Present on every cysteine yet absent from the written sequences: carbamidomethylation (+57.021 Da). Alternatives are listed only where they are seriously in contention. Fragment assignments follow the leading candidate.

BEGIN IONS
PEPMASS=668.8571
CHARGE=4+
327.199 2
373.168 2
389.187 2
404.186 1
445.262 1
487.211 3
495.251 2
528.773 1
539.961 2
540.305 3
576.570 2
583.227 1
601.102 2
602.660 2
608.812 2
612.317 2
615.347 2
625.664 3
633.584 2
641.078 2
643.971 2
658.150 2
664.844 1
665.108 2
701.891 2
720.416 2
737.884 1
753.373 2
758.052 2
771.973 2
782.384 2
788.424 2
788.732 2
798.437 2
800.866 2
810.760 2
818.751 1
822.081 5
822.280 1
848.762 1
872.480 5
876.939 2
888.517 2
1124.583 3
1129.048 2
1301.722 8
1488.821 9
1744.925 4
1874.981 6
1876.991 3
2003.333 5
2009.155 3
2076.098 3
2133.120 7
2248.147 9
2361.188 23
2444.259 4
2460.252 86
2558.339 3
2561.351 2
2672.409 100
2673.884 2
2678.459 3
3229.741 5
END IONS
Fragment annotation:
888.52: y8
1301.72: y11
872.48: y16(2+)
1874.98: y17
625.66: y17(3+)
2361.19: y21
2460.25: y22
798.44: b7
2672.41: prec
389.19: internal GK(+72.02)M
Interpretation: LVVNDGK(+72.02)MGAQSVYHLHIHVLGGR
Certainty: unlikely, 35%
Alternatives: none close
Observed mass: 2671.399 Da

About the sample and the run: Sample source (organism): Mus musculus. Proteolysis: trypsin. MS/MS acquired on timsTOF Pro. Fragment m/z values are singly charged equivalents where a charge could be assigned, and as recorded otherwise.